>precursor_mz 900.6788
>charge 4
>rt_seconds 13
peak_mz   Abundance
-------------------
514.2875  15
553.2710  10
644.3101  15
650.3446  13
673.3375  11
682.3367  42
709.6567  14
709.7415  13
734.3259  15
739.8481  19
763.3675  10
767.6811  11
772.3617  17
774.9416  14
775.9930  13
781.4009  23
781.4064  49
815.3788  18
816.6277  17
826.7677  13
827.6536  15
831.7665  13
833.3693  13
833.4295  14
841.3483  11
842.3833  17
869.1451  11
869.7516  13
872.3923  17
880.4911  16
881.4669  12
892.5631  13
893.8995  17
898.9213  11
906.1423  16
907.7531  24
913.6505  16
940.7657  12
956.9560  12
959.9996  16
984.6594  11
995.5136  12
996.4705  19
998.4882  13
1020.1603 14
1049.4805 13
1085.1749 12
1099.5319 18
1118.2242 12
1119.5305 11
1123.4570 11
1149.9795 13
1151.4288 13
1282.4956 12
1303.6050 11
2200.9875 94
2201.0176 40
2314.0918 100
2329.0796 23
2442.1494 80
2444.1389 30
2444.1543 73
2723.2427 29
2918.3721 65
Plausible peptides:
* IMGMDLSMGGHLTHGSAVNFSGIQYDVVSYGVEK | 60%
* anything else | 40%
Fragment matches: 682.3367 [y6], 734.3259 [b22+++], 763.3675 [y14-H2O++], 781.4064 [y7], 869.7516 [y24+++], 880.4911 [y8], 995.5136 [y9], 1119.5305 [y21-H2O++], 2200.9875 [b22], 2314.0918 [b23], 2442.1494 [b24], 2918.3721 [b28]

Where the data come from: Species: Chryseobacterium nematophagum. The protein sample was treated with trypsin for digestion. Measurements were performed with timsTOF HT as the instrument.